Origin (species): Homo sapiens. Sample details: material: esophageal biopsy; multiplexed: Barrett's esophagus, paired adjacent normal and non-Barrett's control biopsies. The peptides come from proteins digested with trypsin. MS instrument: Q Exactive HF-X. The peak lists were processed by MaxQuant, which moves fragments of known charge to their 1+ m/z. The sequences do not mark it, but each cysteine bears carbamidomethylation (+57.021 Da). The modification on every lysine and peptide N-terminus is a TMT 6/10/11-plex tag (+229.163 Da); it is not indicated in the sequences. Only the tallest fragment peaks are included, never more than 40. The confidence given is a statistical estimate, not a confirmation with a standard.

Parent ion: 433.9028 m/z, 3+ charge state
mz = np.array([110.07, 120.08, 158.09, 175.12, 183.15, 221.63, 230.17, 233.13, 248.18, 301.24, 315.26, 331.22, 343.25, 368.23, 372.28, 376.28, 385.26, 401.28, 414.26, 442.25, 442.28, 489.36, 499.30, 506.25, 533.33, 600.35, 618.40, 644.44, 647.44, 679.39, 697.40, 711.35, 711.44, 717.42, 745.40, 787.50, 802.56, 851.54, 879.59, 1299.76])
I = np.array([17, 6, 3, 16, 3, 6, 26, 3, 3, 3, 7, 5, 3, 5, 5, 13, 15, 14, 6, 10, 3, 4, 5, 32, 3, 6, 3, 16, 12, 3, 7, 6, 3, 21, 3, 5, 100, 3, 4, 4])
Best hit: EM[Oxidation]PPTNPIR, probability 99%
Modifications: oxidation on M2; Matched intensity: 32%; Bonds covered: 6 of 8; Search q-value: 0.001; Species: Homo sapiens; Observed mass: 1298.687 Da; Stretches of unproven order: E1-M2, P7-I8
Fragment annotation: 506.25 is b2+ | 230.17 is tag ion | 175.12 is y1+ | 385.26 is y3+ | 442.25 is b2-CH4SO+ | 697.40 is y6+ | 600.35 is y5+ | 499.30 is y4+ | 368.23 is y3-NH3+ | 331.22 is a1+ | 158.09 is y1-NH3+ | 679.39 is y6-H2O+